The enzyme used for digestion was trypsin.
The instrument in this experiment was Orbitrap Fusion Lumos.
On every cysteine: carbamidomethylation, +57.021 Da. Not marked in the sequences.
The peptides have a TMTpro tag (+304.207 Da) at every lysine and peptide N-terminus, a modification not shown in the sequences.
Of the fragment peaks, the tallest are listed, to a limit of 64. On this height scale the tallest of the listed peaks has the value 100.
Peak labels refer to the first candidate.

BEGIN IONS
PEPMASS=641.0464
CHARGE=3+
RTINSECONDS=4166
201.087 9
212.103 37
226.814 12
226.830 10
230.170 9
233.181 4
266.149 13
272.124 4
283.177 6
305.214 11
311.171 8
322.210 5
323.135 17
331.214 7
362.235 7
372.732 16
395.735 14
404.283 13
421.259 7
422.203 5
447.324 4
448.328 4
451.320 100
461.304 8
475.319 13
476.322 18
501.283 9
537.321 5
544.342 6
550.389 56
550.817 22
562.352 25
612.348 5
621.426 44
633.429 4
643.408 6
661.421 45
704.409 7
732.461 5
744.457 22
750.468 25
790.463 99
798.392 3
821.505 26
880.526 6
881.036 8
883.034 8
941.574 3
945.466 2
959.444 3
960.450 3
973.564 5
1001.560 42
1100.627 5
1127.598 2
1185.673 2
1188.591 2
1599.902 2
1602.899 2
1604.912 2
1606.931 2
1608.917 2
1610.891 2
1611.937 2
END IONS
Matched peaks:
451.320,y1
790.463,b5
550.389,y2
661.421,b4
621.426,y3
1001.560,b7
212.103,internal PN
821.505,y5
750.468,y4
562.352,b3
404.283,b1
305.214,intact tag
201.087,internal AE
461.304,b2
311.171,internal PNV
643.408,b4-H2O
544.342,b3-H2O
732.461,y4-H2O
1100.627,b8
973.564,a7
633.429,a4
272.124,internal AEA
Ranked matches:
1. VGTVT[Formyl]PNVAEAVK (very likely, 90%)
Modifications: formylation on T5
Chemical formula: C73[13C]14H147N17[15N]4O26
Matched intensity: 66%
Cleavages seen: 11 of 12